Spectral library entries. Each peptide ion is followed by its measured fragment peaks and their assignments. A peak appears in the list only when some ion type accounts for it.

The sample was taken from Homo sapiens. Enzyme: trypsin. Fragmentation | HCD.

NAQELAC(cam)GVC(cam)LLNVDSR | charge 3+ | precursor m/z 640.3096
101.071 22 imm. Q
133.043 52 imm. C(cam)
158.092 22 a2
175.119 35 y1
186.086 15 b2
199.180 20 internal LL-CO
215.139 25 internal EL-CO
227.176 12 internal LL
228.135 17 internal LN
243.133 12 internal EL
246.127 23 internal C(cam)L-CO
258.109 12 internal QE
262.151 100 y2
274.122 13 internal C(cam)L
314.144 16 b3
317.127 11 internal C(cam)GV
327.202 12 internal LNV
377.180 39 y3
443.184 13 b4
476.245 25 y4
556.276 17 b5
573.262 11 y5-NH3
590.289 86 y5
610.285 11 b6-NH3
627.311 14 b6
703.373 92 y6
816.457 56 y7
827.332 10 b8-NH3
844.365 16 b8
943.421 13 b9
976.489 73 y8
Chance of being right: 99%

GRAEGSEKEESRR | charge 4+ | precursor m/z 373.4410
102.056 70 imm. E
112.088 8 imm. R-NH3
173.093 15 internal AE-CO
175.120 45 y1
197.105 21 b2-NH3
199.073 8 internal SE-H2O
201.088 6 internal AE
209.631 100 y3²⁺
214.131 35 b2
217.083 8 internal SE
257.174 9 a3
274.152 9 y4²⁺
285.168 17 b3
329.669 9 y5-H2O²⁺
338.675 45 y5²⁺
340.843 15 y8³⁺
359.849 15 y9³⁺
368.938 34 precursor-H2O⁴⁺
369.188 44 precursor-NH3⁴⁺
386.216 9 a4
402.722 83 y6²⁺
414.210 39 b4
458.235 25 y7-H2O²⁺
467.242 42 y7²⁺
471.235 33 b5
501.755 6 y8-H2O²⁺
510.759 27 y8²⁺
530.269 30 y4-NH3
530.758 6 y9-NH3²⁺
539.268 20 y9²⁺
540.261 19 b6-H2O
558.267 24 b6
659.312 22 y5-NH3
687.310 14 b7
Chance of being right: 99%